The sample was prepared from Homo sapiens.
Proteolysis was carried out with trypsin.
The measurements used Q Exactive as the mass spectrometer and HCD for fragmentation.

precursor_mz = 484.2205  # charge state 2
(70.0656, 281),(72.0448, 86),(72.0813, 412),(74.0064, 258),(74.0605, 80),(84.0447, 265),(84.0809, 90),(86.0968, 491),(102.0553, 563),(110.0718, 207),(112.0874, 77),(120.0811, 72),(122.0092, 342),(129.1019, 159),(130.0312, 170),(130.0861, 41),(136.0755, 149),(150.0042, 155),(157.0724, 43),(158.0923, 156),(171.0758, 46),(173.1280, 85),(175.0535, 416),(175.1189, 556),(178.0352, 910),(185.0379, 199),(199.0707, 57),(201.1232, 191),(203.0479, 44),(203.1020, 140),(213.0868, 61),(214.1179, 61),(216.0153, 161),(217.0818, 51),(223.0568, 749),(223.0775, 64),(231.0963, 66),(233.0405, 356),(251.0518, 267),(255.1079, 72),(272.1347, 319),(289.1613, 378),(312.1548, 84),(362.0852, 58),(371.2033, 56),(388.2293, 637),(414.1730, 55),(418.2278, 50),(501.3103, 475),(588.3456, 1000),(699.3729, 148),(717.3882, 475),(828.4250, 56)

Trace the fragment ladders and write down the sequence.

The precursor ion at m/z 484.2205 carries charge 2+, so its neutral mass is 966.426 Da.

Reading from the C-terminal end, the y series starts at water plus a proton (19.018):
y1 175.1189: +156.1011 = R
y2 289.1613: +114.0424 = N
y3 388.2293: +99.0680 = V
y4 501.3103: +113.0810 = L/I
y5 588.3456: +87.0353 = S
y6 717.3882: +129.0426 = E
Remaining mass between the last y ion and MH+: 250.05 = a gap that fits C(+45.99) + T (order open)

That gives [gap 250.05]ESLVNR; these steps do not settle the rest. Read L as L or I.

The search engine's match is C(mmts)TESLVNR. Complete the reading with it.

250.05: C(mmts)T, 250.045 by calculation
Peptide mass: 966.426 Da (calculated).

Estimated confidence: 0.99
Matched peaks: {"175.1189": "y1", "289.1613": "y2", "388.2293": "y3", "501.3103": "y4", "588.3456": "y5", "717.3882": "y6", "251.0518": "b2", "158.0923": "y1-NH3", "272.1347": "y2-NH3", "371.2033": "y3-NH3", "699.3729": "y6-H2O", "233.0405": "b2-H2O", "362.0852": "b3-H2O", "122.0092": "a1", "223.0568": "a2", "173.1280": "internal-SL-CO", "199.0707": "internal-ES-H2O", "201.1232": "internal-SL", "203.1020": "internal-TE-CO", "213.0868": "internal-TE-H2O", "214.1179": "internal-VN", "217.0818": "internal-ES", "231.0963": "internal-TE", "72.0813": "imm V", "74.0605": "imm T", "84.0447": "imm E-H2O", "86.0968": "imm L/I", "102.0553": "imm E", "112.0874": "imm R-NH3"}